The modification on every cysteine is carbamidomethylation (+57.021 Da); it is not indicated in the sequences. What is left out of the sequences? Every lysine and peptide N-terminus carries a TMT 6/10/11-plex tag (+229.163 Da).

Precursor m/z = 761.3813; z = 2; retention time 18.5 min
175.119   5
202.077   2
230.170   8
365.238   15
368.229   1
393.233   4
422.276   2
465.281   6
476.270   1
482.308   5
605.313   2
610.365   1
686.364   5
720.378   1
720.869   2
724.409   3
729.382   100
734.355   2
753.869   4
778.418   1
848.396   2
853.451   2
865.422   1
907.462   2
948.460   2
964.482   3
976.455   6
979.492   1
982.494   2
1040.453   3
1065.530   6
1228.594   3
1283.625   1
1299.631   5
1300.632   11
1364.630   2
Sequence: YM[+15.9949]EENQPPIR [99%]
Modified residues: oxidation on M2
Mass error: -1.0 ppm
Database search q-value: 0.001
Observed mass: 1520.748 Da
Residues the ladder does not order: P7-I9
Annotated peaks: y1 at 175.119 | y4 at 482.308 | y5 at 610.365 | y6 at 724.409 | y7 at 853.451 | y8 at 982.494 | b1 at 393.233 | b6 at 1040.453 | y3-17 at 368.229 | y4-17 at 465.281 | y8-18 at 964.482 | y9-64 at 1065.530 | b2-64 at 476.270 | b3-64 at 605.313 | b4-64 at 734.355 | b5-64 at 848.396 | b6-64 at 976.455 | a1 at 365.238 | precursor-64(2+) at 729.382 | tag ion at 230.170

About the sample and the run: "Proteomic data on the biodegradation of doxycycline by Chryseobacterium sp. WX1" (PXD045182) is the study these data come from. The sample was taken from Chryseobacterium sp. P567. The peptides result from digestion with trypsin. How were the spectra acquired? On Orbitrap Exploris 480, using HCD.